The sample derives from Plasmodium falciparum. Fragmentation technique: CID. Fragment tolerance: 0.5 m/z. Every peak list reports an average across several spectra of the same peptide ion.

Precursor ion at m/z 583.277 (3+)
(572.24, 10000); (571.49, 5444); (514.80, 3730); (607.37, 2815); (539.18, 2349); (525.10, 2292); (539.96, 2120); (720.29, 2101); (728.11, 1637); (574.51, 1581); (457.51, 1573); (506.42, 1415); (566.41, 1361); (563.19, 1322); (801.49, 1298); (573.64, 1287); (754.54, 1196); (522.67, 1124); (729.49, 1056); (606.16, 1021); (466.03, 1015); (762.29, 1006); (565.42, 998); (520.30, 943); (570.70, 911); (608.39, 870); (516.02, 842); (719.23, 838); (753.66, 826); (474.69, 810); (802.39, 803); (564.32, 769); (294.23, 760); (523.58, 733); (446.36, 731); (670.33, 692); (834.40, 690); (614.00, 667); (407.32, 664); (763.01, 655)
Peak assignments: 294.23: y2 +FK, 407.32: y3 +I, 520.30: y4 +I, 607.37: y5 +S, 720.29: y6 +L, 834.40: y7 +N, 474.69: y8^2+ +N, 457.51: b7^2+, 514.80: b8^2+ +N, 571.49: b9^2+ +L, 728.11: b12^2+ +SII, 801.49: b13^2+ +F, 539.18: b4-H2O, 608.39: y5 iso1
Top hit: HHT[+79.9663]TENNNLSIIFK
Confidence: tentative
Next best: HHTT[+79.9663]ENNNLSIIFK - tentative
The site of the modification is ambiguous.